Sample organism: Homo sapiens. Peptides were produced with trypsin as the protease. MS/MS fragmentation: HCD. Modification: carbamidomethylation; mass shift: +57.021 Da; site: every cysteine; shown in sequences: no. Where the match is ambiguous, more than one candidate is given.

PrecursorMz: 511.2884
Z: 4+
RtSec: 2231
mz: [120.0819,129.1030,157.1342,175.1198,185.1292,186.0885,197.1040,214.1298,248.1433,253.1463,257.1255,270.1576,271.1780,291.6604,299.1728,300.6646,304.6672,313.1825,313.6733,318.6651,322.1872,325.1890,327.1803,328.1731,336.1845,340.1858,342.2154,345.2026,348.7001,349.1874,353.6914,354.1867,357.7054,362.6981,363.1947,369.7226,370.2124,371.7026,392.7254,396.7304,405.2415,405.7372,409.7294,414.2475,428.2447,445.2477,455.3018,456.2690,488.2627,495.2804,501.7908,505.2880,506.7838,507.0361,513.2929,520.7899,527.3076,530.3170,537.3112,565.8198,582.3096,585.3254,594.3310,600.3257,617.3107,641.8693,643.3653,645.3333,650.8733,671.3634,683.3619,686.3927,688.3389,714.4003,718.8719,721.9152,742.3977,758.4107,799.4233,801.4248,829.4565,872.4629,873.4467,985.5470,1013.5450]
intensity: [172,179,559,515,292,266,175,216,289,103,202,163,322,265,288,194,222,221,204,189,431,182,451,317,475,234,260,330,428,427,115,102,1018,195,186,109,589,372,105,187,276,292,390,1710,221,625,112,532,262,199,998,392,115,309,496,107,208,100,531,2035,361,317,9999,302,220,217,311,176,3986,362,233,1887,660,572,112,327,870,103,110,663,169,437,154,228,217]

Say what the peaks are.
[(157.1342, "internal AL-CO"), (175.1198, "y1"), (185.1292, "internal AL"), (186.0885, "internal GGA"), (197.1040, "b2-NH3"), (214.1298, "b2"), (248.1433, "b5-H2O 2+"), (253.1463, "y4 2+"), (291.6604, "b6-H2O 2+"), (299.1728, "internal ALGG"), (300.6646, "b6 2+"), (327.1803, "b7-H2O 2+"), (328.1731, "b3"), (336.1845, "b7 2+"), (349.1874, "y3"), (362.6981, "b8-H2O 2+"), (363.1947, "b8-NH3 2+"), (371.7026, "b8 2+"), (409.7294, "y7 2+"), (428.2447, "b9 2+"), (445.2477, "y8 2+"), (456.2690, "b4"), (488.2627, "y4-NH3"), (495.2804, "b5-H2O"), (501.7908, "y9 2+"), (505.2880, "y4"), (506.7838, "precursor-H2O 4+"), (507.0361, "precursor-NH3 4+"), (513.2929, "b5"), (520.7899, "b12 2+"), (537.3112, "y10 2+"), (565.8198, "y11 2+"), (582.3096, "b6-H2O"), (585.3254, "y12-H2O 2+"), (594.3310, "y12 2+"), (600.3257, "b6"), (617.3107, "y5-NH3"), (641.8693, "y13-H2O 2+"), (643.3653, "a7"), (650.8733, "y13 2+"), (671.3634, "b7"), (686.3927, "y14 2+"), (688.3389, "y6-NH3"), (714.4003, "a8"), (721.9152, "y15 2+"), (742.3977, "b8"), (801.4248, "y7-NH3"), (872.4629, "y8-NH3"), (985.5470, "y9-NH3")]

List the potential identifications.
GRNKGSAALGGALALAERSSR (0.99)

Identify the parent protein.
Mitotic-spindle organizing protein 2B (MZT2B, Q6NZ67), residues 107 to 127.

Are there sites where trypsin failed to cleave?
The number of missed sites is 3: after R2, K4 and R18.

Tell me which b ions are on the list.
b2, b3, b4, b5, b6, b7, b8, b9 and b12.

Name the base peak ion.
The ion y12 2+ gives the peak at m/z 594.3310; it corresponds to the last 12 residues (GGALALAERSSR), charge 2+.